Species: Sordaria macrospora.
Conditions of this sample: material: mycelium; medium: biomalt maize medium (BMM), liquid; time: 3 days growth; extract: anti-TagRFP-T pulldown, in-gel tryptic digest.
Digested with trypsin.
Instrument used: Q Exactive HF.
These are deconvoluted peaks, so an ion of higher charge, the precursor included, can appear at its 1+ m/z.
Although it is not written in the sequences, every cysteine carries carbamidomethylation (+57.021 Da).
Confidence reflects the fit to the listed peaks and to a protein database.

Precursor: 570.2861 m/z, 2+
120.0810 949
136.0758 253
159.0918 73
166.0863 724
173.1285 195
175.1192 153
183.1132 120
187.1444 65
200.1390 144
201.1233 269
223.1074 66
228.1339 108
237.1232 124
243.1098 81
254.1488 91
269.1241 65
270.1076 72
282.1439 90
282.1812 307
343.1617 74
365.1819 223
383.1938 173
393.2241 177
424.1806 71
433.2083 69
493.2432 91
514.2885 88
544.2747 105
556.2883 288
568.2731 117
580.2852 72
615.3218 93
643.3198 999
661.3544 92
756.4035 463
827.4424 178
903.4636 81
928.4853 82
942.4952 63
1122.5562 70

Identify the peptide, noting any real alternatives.
  VTVVDFANGAF (highly likely, 90%)

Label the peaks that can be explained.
[(120.0810, "Imm-F"), (166.0863, "y1"), (173.1285, "a2"), (183.1132, "b2-H2O"), (201.1233, "b2"), (237.1232, "y2"), (243.1098, "int ANG"), (282.1812, "b3-H2O"), (433.2083, "int VDFA"), (514.2885, "b5"), (661.3544, "b6"), (903.4636, "b9")]

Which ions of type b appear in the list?
b2, b5, b6 and b9.